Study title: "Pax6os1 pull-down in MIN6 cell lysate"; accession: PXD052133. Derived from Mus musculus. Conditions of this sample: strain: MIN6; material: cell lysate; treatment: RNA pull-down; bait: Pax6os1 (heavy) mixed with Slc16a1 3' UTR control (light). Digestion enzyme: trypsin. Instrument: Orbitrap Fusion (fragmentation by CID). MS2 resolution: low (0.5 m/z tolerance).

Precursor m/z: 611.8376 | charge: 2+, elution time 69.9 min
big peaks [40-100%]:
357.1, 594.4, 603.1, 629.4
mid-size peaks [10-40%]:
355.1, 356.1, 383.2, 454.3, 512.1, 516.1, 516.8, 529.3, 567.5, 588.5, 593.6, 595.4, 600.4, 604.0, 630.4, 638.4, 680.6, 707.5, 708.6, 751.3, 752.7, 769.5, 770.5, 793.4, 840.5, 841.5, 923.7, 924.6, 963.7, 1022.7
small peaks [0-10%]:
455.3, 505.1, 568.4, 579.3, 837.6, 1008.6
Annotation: y3 at 383.2, y9++ at 512.1, y5 at 594.4, y5 13C at 595.4, p-H2O++ at 603.1, b6 at 629.4, b6 13C at 630.4, y6 at 707.5, y6 13C at 708.6, b8 at 840.5, y8 at 923.7, y9 at 1022.7
Peptide candidates:
* AEVSELPNVVR[Label:13C(6)15N(4)] [confident]
Mods: a heavy SILAC label on R11
Chemical formula: C46[13C]6H89N11[15N]4O18
Calculated monoisotopic mass: 1221.6593 Da
Explained intensity: 46%
Cleavages seen: 5 of 10
Protein: Glycine--tRNA ligase (Gars1, Q9CZD3)
Precursor neutral mass: 1221.661 Da